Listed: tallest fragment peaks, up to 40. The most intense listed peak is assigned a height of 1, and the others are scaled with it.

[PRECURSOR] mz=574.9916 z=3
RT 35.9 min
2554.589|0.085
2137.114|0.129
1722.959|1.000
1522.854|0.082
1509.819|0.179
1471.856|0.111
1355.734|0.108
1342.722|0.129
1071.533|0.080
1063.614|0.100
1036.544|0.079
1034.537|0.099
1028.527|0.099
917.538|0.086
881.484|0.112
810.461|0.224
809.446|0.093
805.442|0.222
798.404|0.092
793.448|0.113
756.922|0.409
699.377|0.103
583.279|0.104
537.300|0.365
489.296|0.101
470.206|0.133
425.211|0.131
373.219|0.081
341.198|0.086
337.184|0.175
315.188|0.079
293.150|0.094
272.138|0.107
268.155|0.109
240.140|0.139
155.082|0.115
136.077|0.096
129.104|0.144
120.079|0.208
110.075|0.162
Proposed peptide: IPGLSINFAKVLHGEQ (near certain, 99%)
PTMs: none; Chemical formula: C79H127N21O22; Monoisotopic mass: 1721.9465 Da; Error: +3.8 ppm; Explained intensity: 52%; Backbone bonds with an ion: 9 of 15; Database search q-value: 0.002; From protein: Peroxisomal multifunctional enzyme type 2 (HSD17B4, P51659); Residues: 394-409; Protein's organism: Homo sapiens; Observed mass: 1721.953 Da; Order taken from the database: S5-N7, K10-V11, H13-Q16
Assigned peaks: 470.206 [y(4)]; 583.279 [y(5)]; 810.461 [y(7)]; 881.484 [y(8)]; 1028.527 [y(9)]; 1342.722 [y(12)]; 756.922 [y(14)++]; 805.442 [y(15)++]; 537.300 [y(15)+++]; 268.155 [b(3)]; 793.448 [y(7)-NH3]; 1722.959 [parent]; 120.079 [Imm-F]

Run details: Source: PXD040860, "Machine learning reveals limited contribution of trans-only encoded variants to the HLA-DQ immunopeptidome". Sample from Homo sapiens. The sample: run type: fraction series; strain: IHW09043; material: HLA-homozygous B lymphoblastoid cells; medium: RPMI with 15% fetal bovine serum and sodium pyruvate; extract: HLA-DQ-bound peptides (SPVL3 antibody affinity eluate); fraction: RP-HPLC fraction 25. Undigested sample; no protease applied. These spectra were measured on TripleTOF 5600.